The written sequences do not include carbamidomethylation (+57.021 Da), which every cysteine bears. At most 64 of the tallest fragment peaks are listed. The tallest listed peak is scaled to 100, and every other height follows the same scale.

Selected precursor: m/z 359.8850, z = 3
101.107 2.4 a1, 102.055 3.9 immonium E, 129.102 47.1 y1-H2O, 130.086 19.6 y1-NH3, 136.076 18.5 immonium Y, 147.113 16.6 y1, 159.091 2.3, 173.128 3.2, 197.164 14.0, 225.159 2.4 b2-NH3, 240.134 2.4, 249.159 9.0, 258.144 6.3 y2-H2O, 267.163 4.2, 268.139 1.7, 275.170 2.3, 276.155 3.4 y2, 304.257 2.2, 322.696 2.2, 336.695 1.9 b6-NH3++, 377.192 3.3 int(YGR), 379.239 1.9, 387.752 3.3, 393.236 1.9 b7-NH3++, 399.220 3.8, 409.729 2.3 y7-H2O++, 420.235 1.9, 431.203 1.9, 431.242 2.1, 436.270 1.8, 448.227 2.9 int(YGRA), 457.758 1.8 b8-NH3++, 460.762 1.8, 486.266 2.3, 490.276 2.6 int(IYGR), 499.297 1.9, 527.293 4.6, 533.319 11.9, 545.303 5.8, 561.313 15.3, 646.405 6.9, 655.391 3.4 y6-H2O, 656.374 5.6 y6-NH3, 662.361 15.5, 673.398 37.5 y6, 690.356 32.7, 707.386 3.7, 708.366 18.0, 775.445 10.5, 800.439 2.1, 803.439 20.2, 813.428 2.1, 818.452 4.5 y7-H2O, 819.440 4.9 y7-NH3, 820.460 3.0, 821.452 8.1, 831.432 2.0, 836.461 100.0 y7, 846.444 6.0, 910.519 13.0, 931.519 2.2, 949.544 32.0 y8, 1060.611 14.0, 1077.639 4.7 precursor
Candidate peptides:
* KIYGRALEK 99%
Modified residues: none
Chemical formula: C49H84N14O13
Monoisotopic mass: 1076.6342 Da
Intensity explained: 56%
Cleavages seen: 5 of 8
Source protein: Mitochondrial import inner membrane translocase subunit Tim21 (TIMM21, Q9BVV7)
Location: 140-148
Precursor neutral mass: 1076.633 Da

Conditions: Organism: Homo sapiens. Recorded for this sample: strain: Jurkat; material: cells; health: T-cell acute lymphoblastic leukemia; treatment: lysis with Triton X-100; dose: 0.113% (w/v); detergent concentration: high relative to critical micelle concentration; extract: HLA class I immunoprecipitation (W6/32); fraction: pooled even fractions. The analysis was done without digesting the sample with a protease. The instrument in this experiment was Orbitrap Fusion Lumos.